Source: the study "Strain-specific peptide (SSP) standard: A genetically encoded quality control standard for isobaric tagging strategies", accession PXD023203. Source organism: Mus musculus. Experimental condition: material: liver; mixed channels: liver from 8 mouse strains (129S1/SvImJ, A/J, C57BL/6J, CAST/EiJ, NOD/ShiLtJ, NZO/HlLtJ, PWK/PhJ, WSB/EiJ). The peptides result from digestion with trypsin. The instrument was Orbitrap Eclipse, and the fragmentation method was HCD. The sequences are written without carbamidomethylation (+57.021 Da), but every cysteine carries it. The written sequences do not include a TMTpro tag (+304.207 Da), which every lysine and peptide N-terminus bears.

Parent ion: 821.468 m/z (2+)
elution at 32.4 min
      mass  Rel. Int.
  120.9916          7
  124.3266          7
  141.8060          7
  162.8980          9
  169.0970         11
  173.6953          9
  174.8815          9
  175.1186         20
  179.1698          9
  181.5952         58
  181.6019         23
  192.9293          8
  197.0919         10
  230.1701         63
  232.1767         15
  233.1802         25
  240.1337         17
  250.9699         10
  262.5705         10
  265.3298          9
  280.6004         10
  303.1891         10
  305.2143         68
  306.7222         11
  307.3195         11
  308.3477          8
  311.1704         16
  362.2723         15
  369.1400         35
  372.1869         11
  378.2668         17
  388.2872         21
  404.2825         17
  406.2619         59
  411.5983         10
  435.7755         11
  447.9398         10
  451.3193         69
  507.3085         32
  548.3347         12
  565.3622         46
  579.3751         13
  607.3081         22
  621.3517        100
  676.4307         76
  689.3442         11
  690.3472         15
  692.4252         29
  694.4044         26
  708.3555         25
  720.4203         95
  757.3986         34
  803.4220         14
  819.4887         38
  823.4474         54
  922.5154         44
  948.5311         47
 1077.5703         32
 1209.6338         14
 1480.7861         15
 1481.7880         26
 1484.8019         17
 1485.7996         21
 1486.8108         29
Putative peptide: TTNVVEENK
Confidence in the match: 99%
Chemical formula: C58[13C]14H122N14[15N]4O24; Calculated mass: 1640.9230 Da; Matched intensity: 47%; Bond coverage: 8 of 8; Protein match: High mobility group nucleosome-binding domain-containing protein 5 (Hmgn5, Q9JL35); Measured neutral mass: 1640.921 Da
Fragment ions: 621.3517 = b3, 720.4203 = b4, 451.3193 = y1, 305.2143 = intact tag, 406.2619 = b1, 823.4474 = y4, 948.5311 = b6, 565.3622 = y2, 922.5154 = y5, 819.4887 = b5, 507.3085 = b2, 1077.5703 = b7, 692.4252 = a4, 694.4044 = y3, 378.2668 = a1, 548.3347 = y2-NH3